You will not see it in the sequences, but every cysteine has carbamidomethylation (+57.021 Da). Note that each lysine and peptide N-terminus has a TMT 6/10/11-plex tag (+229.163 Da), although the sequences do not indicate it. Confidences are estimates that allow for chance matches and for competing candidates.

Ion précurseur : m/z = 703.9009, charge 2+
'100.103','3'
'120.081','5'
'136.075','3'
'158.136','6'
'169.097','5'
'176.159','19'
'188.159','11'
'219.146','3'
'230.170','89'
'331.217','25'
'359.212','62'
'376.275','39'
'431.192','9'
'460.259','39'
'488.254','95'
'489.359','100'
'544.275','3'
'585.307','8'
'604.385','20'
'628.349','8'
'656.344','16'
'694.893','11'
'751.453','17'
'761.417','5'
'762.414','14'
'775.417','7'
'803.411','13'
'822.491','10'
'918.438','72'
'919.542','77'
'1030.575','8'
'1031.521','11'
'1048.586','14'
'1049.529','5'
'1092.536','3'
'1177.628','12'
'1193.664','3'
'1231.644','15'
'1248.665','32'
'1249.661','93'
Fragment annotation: y1 +K 376.275, y2 +L 489.359, y3 +D 604.385, y4 +F 751.453, y5 +A 822.491, y6 +P 919.542, y7 +E 1048.586, b1 +E 359.212, b2 +E 488.254, b3 +P 585.307, b4 +A 656.344, b5 +F 803.411, b6 +D 918.438, b7 +L 1031.521, y7-H2O 1030.575, a1 331.217, a2 460.259, a4 628.349, a5 775.417, precursor-H2O++ 694.893, internal PA 169.097, internal PAFD 431.192, internal PAFDL 544.275, immonium F 120.081, intact tag 230.170
Leading candidate: EEPAFDLK (confidence 99%)
Modifications: only the fixed ones; Elemental formula: C59[13C]8H105N11[15N]2O19; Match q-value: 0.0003; Protein's organism: Nematostella vectensis; Residues the ladder does not order: none

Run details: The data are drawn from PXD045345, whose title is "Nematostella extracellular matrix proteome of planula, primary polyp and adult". organism=Nematostella vectensis. The sample: material: decellularized mesoglea (extracellular matrix). Proteins were digested with trypsin. Instrument | Q Exactive.